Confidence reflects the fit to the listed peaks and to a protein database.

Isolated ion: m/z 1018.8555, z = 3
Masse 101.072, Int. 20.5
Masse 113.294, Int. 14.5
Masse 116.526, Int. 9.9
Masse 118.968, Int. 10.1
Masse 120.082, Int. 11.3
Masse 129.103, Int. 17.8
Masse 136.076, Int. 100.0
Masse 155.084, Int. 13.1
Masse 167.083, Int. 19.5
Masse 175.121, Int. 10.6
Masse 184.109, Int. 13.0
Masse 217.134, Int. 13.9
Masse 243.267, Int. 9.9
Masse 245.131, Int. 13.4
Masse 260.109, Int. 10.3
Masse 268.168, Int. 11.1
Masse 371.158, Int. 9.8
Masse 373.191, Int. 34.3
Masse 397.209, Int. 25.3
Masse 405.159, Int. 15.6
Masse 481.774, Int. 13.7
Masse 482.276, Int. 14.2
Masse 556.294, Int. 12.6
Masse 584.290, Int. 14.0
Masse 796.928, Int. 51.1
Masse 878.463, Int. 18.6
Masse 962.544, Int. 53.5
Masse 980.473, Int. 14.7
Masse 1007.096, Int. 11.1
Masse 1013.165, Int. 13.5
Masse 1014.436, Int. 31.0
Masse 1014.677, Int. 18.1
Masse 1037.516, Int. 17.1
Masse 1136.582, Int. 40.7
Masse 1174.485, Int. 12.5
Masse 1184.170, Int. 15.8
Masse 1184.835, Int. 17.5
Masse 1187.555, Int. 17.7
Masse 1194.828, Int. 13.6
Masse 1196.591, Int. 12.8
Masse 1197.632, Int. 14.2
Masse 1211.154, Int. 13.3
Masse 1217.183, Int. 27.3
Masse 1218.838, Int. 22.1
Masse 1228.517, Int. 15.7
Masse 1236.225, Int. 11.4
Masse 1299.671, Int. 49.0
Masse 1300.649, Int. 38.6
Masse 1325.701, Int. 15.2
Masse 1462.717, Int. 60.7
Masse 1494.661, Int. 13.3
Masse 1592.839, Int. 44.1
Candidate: FLEGHPAVEGVYYPGLESFPQYDLAKK
ID confidence: 90%
Modifications: none; Formula: C145H208N32O41; Explained intensity: 60%; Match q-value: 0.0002; Source protein: L-methionine gamma-lyase (DEACI_1066, A0A8S0VW61); Protein positions: 278-304; Precursor neutral mass: 3053.545 Da
Identified fragments:
- 101.072: Imm-Q
- 120.082: Imm-F
- 129.103: y1-H2O
- 136.076: Imm-Y
- 155.084: internal PG
- 217.134: internal FP-CO
- 245.131: internal FP
- 268.168: internal PAV
- 373.191: internal FPQ
- 397.209: internal PAVE
- 481.774: y8++
- 482.276: y8++ 13C
- 556.294: a5
- 584.290: b5
- 796.928: y14++
- 878.463: y15++
- 962.544: y8
- 1013.165: p-NH3+++
- 1037.516: b10
- 1136.582: b11
- 1299.671: b12
- 1325.701: y11
- 1462.717: b13
- 1592.839: y14

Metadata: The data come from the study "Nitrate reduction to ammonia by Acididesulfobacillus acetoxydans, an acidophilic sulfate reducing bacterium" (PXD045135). Biological source: Acididesulfobacillus acetoxydans. Recorded for this sample: strain: DSM 29876; material: cells; medium: anoxic basal medium with glycerol and yeast extract; time: mid-exponential phase; treatment: nitrate as electron acceptor (20 mM nitrate). Enzyme: trypsin. Run on Orbitrap Exploris 480, fragmented with HCD.